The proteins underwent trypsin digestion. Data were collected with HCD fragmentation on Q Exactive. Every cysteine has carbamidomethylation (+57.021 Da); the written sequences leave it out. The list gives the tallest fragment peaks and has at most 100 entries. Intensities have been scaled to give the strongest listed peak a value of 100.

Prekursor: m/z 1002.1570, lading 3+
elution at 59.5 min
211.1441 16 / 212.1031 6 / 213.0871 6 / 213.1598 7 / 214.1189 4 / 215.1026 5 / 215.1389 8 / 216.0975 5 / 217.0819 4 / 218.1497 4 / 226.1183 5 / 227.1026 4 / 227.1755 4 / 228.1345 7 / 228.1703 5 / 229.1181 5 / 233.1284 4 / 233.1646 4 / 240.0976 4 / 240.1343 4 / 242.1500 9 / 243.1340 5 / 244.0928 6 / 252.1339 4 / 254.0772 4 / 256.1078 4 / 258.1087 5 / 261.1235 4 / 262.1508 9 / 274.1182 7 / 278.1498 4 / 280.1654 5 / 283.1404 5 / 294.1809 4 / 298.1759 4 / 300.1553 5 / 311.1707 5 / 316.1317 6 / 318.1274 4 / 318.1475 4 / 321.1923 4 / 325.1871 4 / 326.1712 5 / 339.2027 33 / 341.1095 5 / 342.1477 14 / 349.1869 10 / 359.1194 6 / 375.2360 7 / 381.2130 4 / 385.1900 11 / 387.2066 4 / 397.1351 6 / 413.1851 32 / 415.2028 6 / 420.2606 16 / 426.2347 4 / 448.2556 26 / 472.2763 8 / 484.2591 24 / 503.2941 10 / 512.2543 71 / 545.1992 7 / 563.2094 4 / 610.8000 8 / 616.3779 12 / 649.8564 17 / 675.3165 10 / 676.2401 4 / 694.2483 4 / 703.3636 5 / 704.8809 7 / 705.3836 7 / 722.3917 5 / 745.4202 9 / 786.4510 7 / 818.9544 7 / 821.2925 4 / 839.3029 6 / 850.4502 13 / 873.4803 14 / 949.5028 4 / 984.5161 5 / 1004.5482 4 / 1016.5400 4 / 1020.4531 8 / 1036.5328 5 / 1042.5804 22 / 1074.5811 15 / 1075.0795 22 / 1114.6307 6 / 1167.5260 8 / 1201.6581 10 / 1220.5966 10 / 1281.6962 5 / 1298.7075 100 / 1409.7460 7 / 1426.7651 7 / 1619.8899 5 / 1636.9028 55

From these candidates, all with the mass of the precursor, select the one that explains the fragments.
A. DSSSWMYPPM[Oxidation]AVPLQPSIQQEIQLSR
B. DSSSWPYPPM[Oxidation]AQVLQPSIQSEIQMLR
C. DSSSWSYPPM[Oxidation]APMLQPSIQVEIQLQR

A, peptide DSSSWMYPPM[Oxidation]AVPLQPSIQQEIQLSR. Match counts for b and y ions: 16 for A, 1 for B and 2 for C.

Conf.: 99%
Marked peaks:
- 262.1508: y2
- 375.2360: y3
- 503.2941: y4
- 616.3779: y5
- 745.4202: y6
- 873.4803: y7
- 1114.6307: y9
- 1201.6581: y10
- 1298.7075: y11
- 649.8564: y11 2+
- 1426.7651: y12
- 1636.9028: y14
- 818.9544: y14 2+
- 1074.5811: y19 2+
- 563.2094: b5
- 694.2483: b6
- 984.5161: y8-NH3
- 1409.7460: y12-NH3
- 704.8809: y12-H2O 2+
- 1619.8899: y14-NH3
- 1042.5804: y19-CH4SO 2+
- 359.1194: b4-H2O
- 545.1992: b5-H2O
- 676.2401: b6-H2O
- 839.3029: b7-H2O
- 280.1654: internal PSI-H2O
- 298.1759: internal PSI
- 316.1317: internal PM[Oxidation]A
- 318.1475: internal M[Oxidation]AV
- 339.2027: internal PLQ
- 342.1477: internal PPM[Oxidation]
- 413.1851: internal PPM[Oxidation]A
- 415.2028: internal PM[Oxidation]AV
- 426.2347: internal LQPS
- 512.2543: internal PPM[Oxidation]AV
- 705.3836: y12-H2O 2+ M+1
- 1075.0795: y19 2+ M+1